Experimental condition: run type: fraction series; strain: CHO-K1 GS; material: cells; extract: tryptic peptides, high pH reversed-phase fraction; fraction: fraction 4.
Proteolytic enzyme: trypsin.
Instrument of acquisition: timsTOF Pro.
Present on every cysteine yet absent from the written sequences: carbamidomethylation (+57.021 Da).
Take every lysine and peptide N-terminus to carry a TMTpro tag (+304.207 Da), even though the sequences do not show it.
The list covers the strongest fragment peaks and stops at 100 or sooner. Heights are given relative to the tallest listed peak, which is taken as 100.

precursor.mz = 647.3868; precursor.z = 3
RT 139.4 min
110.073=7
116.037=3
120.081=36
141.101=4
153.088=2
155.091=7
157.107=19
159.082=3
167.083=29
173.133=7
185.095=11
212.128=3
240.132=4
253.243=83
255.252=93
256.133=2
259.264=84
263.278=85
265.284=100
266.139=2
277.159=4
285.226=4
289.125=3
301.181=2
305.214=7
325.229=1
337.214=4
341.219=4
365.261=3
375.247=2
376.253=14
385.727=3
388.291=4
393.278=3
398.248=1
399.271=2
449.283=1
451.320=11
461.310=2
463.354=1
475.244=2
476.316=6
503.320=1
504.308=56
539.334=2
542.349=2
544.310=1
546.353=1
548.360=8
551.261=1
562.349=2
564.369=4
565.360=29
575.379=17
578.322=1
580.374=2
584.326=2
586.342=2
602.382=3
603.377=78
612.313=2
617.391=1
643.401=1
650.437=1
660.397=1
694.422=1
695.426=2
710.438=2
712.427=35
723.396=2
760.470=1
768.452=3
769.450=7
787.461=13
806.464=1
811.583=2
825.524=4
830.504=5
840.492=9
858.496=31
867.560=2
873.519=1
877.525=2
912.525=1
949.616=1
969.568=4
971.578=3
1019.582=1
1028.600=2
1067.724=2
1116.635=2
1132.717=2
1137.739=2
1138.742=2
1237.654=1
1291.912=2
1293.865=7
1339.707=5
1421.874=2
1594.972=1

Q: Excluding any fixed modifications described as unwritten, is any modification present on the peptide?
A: No modifications to list.

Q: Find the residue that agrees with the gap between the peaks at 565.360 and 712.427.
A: A gap of 147.067 fits phenylalanine (F), residue mass 147.068.

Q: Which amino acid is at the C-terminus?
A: Residue: lysine (K).

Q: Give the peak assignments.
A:
451.32 y1 +K
565.36 y2 +N
712.43 y3 +F
825.52 y4 +L
969.57 y6 +GS
376.25 b1 +A
504.31 b2 +Q
603.38 b3 +V
787.46 b5 +PS
858.50 b6 +A
971.58 b7 +L
1028.60 b8 +G
694.42 y3-H2O
586.34 b3-NH3
769.45 b5-H2O
840.49 b6-H2O
476.32 a2
575.38 a3
830.50 a6
120.08 imm F
305.21 intact tag

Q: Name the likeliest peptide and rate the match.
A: AQVPSALGSLFNK - 99%